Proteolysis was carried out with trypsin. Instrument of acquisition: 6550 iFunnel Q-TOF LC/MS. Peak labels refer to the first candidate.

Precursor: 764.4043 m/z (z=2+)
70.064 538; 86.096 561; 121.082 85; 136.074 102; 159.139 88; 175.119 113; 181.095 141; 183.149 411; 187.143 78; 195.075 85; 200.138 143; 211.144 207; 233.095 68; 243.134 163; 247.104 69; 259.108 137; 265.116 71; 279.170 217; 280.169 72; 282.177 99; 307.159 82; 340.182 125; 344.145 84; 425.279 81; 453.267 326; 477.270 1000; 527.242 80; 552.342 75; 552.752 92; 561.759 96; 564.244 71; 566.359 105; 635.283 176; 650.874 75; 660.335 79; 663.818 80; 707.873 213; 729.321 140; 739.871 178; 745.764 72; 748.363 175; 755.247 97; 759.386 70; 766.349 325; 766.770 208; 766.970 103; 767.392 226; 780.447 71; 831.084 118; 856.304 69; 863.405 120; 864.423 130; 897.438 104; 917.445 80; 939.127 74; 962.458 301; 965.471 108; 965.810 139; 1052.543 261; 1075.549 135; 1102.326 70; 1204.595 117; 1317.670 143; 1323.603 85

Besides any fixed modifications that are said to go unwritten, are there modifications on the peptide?
No modification to report.

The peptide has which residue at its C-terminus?
It is arginine (R).

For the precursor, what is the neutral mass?
It comes to 1526.794 Da, via (m/z − 1.00728) × 2.

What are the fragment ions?
175.119 y1+, 564.244 y4+, 635.283 y5+, 748.363 y6+, 863.405 y7+, 962.458 y8+, 1075.549 y9+, 1204.595 y10+, 1317.670 y11+, 707.873 y12++, 211.144 b2+, 453.267 b4+, 566.359 b5+, 780.447 b7+, 183.149 a2+, 425.279 a4+, 552.342 internal PLELV, 70.064 imm P, 86.096 imm L/I

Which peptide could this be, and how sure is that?
* IPLELVDIAEEMR (confidence 99%)

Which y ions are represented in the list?
y1, y4, y5, y6, y7, y8, y9, y10, y11 and y12.

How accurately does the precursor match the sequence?
The mass error is -4.8 ppm, as the calculated m/z is 764.4080.